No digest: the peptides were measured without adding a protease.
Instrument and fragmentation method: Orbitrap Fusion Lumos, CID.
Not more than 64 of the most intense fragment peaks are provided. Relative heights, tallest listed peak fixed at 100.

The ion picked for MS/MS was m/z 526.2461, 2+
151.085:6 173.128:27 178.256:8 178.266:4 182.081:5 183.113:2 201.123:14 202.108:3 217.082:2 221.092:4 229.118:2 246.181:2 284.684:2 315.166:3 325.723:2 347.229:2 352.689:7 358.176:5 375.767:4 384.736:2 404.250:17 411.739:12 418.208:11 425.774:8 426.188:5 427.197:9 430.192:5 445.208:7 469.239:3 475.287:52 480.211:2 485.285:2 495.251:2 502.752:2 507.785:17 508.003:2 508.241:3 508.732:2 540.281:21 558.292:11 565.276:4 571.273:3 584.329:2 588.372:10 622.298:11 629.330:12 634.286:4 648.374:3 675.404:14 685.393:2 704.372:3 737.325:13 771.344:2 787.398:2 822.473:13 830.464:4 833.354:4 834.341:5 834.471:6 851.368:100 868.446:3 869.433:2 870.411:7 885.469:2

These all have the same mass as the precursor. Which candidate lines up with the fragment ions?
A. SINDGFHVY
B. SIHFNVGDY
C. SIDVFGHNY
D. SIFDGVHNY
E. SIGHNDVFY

Final answer: A, SINDGFHVY. Matching b and y ions: 13 for A, 5 for B, 5 for C, 5 for D and 5 for E.

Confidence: 99%
Assigned peaks: 182.081 y1; 418.208 y3; 565.276 y4; 622.298 y5; 737.325 y6; 851.368 y7; 426.188 y7++; 201.123 b2; 315.166 b3; 430.192 b4; 634.286 b6; 771.344 b7; 870.411 b8; 833.354 y7-H2O; 834.341 y7-NH3; 183.113 b2-H2O; 427.197 b8-NH3++; 173.128 a2
Looks chimeric with: EVFSIAGTVK, 2+, precursor 525.80. Ions: 229.118 b2; 246.181 y2; 347.229 y3; 404.250 y4; 475.287 y5; 588.372 y6; 675.404 y7; 822.473 y8